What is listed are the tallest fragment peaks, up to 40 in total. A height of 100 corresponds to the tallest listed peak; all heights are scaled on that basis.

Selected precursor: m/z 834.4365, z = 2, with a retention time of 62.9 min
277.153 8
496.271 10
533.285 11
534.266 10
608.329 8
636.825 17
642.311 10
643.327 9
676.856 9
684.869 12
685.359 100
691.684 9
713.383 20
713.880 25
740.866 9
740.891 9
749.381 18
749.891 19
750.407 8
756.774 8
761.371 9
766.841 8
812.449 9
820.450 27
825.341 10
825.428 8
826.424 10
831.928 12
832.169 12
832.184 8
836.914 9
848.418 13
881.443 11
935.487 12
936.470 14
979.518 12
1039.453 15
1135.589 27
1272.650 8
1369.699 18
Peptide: GLQPHSIDAFWLQR - 90%
PTMs: none
Calculated mass: 1666.8580 Da
Mass error: +0.3 ppm
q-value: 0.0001
Order taken from the database: G1-L2, S6-I7, A9-R14
Fragment annotation: 533.29 -> b5; 636.83 -> y10^2; 685.36 -> y11^2; 740.87 -> y12-17^2; 749.38 -> y12^2; 820.45 -> y6; 825.43 -> precursor-18^2; 848.42 -> b8; 935.49 -> y7; 1135.59 -> y9; 1272.65 -> y10; 1369.70 -> y11

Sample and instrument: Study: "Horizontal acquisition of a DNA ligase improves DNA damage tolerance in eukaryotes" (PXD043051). The sample comes from Adineta vaga. Conditions of this sample: material: whole animal soluble protein extract. Proteins were digested with trypsin. The instrument was timsTOF Pro.